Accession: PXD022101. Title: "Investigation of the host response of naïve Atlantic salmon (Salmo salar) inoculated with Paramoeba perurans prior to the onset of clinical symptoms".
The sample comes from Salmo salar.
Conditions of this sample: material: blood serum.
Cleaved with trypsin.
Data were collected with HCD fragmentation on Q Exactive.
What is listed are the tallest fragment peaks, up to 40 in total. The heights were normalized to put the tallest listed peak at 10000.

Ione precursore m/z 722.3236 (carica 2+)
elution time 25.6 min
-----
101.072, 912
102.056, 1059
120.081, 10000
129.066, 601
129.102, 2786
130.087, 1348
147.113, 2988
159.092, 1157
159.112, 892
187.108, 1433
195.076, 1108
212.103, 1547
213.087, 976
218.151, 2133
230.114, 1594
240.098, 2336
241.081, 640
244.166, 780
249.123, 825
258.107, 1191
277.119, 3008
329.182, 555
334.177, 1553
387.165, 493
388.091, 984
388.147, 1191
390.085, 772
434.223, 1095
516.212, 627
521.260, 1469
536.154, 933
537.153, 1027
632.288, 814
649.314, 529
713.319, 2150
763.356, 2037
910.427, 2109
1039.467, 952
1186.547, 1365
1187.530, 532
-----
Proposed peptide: QEFEFNQSSEAK [0.99]
Modified residues: none
Precursor mass error: +0.9 ppm
Backbone bonds with an ion: 9 of 11
Protein: Leucine-rich repeat-containing protein DDB_G0290503 isoform X1 (LOC106569441, A0ABM3CUI0)
Organism: Salmo salar
Measured neutral mass: 1442.633 Da
Residues the ladder does not order: Q1-E2, S9-E10
Matched peaks:
mz,ion
101.072,a1
102.056,Imm-E
120.081,Imm-F
129.102,y1-H2O
130.087,y1-NH3
147.113,y1
218.151,y2
230.114,a2
240.098,b2-H2O
241.081,b2-NH3
249.123,int. EF-CO
258.107,b2
277.119,int. EF
329.182,y3-H2O
387.165,b3-H2O
388.147,b3-NH3
434.223,y4
516.212,b4-H2O
521.260,y5
632.288,y6-NH3
649.314,y6
713.319,precursor-H2O++
763.356,y7
910.427,y8
1039.467,y9
1186.547,y10